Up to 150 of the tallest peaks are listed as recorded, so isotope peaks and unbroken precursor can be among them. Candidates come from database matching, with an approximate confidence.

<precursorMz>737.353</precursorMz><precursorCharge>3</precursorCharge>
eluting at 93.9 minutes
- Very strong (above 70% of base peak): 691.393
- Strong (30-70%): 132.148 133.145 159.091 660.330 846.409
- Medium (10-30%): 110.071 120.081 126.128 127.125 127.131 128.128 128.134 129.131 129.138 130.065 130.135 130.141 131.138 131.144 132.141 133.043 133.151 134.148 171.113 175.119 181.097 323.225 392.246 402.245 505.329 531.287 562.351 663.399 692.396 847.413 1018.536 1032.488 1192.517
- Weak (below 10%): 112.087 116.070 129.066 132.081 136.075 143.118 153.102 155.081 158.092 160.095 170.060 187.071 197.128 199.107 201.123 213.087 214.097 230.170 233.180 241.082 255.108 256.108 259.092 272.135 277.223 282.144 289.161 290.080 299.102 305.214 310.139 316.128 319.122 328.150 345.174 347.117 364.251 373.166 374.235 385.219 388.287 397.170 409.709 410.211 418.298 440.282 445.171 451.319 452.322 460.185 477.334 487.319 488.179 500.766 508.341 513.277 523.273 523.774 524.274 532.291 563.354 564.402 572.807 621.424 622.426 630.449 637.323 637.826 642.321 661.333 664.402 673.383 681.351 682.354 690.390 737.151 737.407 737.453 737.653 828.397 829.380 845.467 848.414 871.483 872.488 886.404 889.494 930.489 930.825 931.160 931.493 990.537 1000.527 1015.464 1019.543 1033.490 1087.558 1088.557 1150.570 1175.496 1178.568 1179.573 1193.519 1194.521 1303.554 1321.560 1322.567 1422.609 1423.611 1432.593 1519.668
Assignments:
- 175.12: y1
- 289.16: y2
- 402.25: y3
- 531.29: y4
- 660.33: y5
- 846.41: y6
- 1032.49: y7
- 1192.52: y8
- 1321.56: y9
- 1422.61: y10
- 1519.67: y11
- 392.25: b1
- 505.33: b2
- 562.35: b3
- 691.39: b4
- 889.49: b6
- 1018.54: b7
- 1178.57: b8
- 158.09: y1-NH3
- 272.14: y2-NH3
- 385.22: y3-NH3
- 513.28: y4-H2O
- 642.32: y5-H2O
- 828.40: y6-H2O
- 829.38: y6-NH3
- 1015.46: y7-NH3
- 1175.50: y8-NH3
- 1303.55: y9-H2O
- 487.32: b2-H2O
- 673.38: b4-H2O
- 871.48: b6-H2O
- 1000.53: b7-H2O
- 364.25: a1
- 477.33: a2
- 663.40: a4
- 990.54: a7
- 1150.57: a8
- 143.12: int(LG-CO)
- 171.11: int(LG)
- 181.10: int(PT-H2O)
- 187.07: int(GE)
- 199.11: int(PT)
- 241.08: int(EE-H2O)
- 259.09: int(EE)
- 290.08: int(EC(+57.02))
- 310.14: int(EPT-H2O)
- 316.13: int(WE)
- 319.12: int(C(+57.02)W-CO)
- 328.15: int(EPT)
- 347.12: int(C(+57.02)W)
- 373.17: int(WW)
- 445.17: int(WEE)
- 488.18: int(PTEC(+57.02))
- 112.09: immonium R-NH3
- 133.04: immonium C(cam)
- 159.09: immonium W
- 305.21: tag ion
- 126.13: reporter
- 127.13: reporter
- 127.13: reporter
- 128.13: reporter
- 128.13: reporter
- 129.13: reporter
- 129.14: reporter
- 130.14: reporter
- 130.14: reporter
- 131.14: reporter
- 131.14: reporter
- 132.14: reporter
- 132.15: reporter
- 133.15: reporter
- 133.15: reporter
- 134.15: reporter
- 160.10: immonium W isotope
- 532.29: y4 isotope
- 563.35: b3 isotope
- 661.33: y5 isotope
- 664.40: a4 isotope
- 692.40: b4 isotope
- 847.41: y6 isotope
- 848.41: y6 2nd isotope
- 872.49: b6-H2O isotope
- 1019.54: b7 isotope
- 1033.49: y7 isotope
- 1179.57: b8 isotope
- 1193.52: y8 isotope
- 1194.52: y8 2nd isotope
- 1322.57: y9 isotope
- 1423.61: y10 isotope
Candidate: (+304.21)-SLGEPTEC(+57.02)WWEEINR (prob. 0.99)
PTMs: a TMTpro tag on the N-terminus and carbamidomethylation on C8
Formula: C91[13C]7H145N23[15N]2O31S
Theoretical neutral mass: 2209.0435 Da
Cleavages seen: 14 of 14
From protein: Dermatopontin (DPT, Q07507)
Measured neutral mass: 2209.037 Da
Termini: one end was not made by the enzyme

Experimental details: Sample source (organism): Homo sapiens. Digestion protease: trypsin. Mass spectrometer Orbitrap Exploris 480, fragmentation HCD.